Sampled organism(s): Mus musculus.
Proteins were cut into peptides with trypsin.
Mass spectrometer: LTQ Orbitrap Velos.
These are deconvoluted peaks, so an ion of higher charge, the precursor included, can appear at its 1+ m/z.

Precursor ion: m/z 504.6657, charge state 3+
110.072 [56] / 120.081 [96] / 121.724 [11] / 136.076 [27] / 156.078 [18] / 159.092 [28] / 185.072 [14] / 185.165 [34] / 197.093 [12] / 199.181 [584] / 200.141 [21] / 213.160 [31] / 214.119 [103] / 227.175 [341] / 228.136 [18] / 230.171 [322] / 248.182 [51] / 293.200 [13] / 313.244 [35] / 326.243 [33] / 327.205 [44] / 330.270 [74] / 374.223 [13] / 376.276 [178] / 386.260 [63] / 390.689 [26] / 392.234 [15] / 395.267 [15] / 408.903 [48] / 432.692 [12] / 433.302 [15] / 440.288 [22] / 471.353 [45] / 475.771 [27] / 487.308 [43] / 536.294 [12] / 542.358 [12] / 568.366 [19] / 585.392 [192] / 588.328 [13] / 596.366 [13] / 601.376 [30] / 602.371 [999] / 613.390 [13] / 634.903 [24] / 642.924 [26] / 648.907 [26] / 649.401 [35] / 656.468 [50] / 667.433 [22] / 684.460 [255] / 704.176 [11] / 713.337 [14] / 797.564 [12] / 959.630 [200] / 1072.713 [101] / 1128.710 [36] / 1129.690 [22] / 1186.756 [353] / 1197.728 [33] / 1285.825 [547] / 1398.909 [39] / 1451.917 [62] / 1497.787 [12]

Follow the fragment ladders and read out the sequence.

For precursor m/z 504.6657 and charge 3+: neutral mass 1510.975 Da.

Series: y; read from: C-terminus; start: water plus a proton (19.018):
y1 376.276: +357.258 = K(+229.16)
y3 602.371: +226.095 = a gap that could be E + P
y4 959.630: +357.259 = K(+229.16)
y5 1072.713: +113.083 = L/I
y6 1186.756: +114.043 = N
y7 1285.825: +99.069 = V
y8 1398.909: +113.084 = L/I
Taking the last y ion from MH+ leaves 113.07 = L/I

b ions read from the N-terminal end; the starting point is a proton (1.007):
b2 227.175: +226.168 = a gap consistent with L/I + L/I
b3 326.243: +99.068 = V
b4 440.288: +114.045 = N

Together the steps give LLVNLK[TMT6plex][226.095 Da]K[TMT6plex], with each open stretch written as its mass. Mass does not tell L from I, so L stands for either.

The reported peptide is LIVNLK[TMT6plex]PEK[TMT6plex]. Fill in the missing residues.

226.095: PE, 226.095 by calculation
Whole peptide: calculated 1510.985 Da, measured 1510.975.

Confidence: 90%
Fragment assignments: 185.165 -> IV-CO internal | 199.181 -> a2 | 200.141 -> NL-CO internal | 213.160 -> IV internal | 214.119 -> VN internal | 227.175 -> b2 | 228.136 -> NL internal | 230.171 -> whole tag | 326.243 -> b3 | 327.205 -> IVN internal | 376.276 -> y1 | 440.288 -> b4 | 471.353 -> LK[TMT6plex] internal | 487.308 -> y2-H2O | 585.392 -> NLK[TMT6plex] internal | 602.371 -> y3 | 634.903 -> y7-NH3²⁺ | 684.460 -> VNLK[TMT6plex] internal | 959.630 -> y4 | 1072.713 -> y5 | 1186.756 -> y6 | 1285.825 -> y7 | 1398.909 -> y8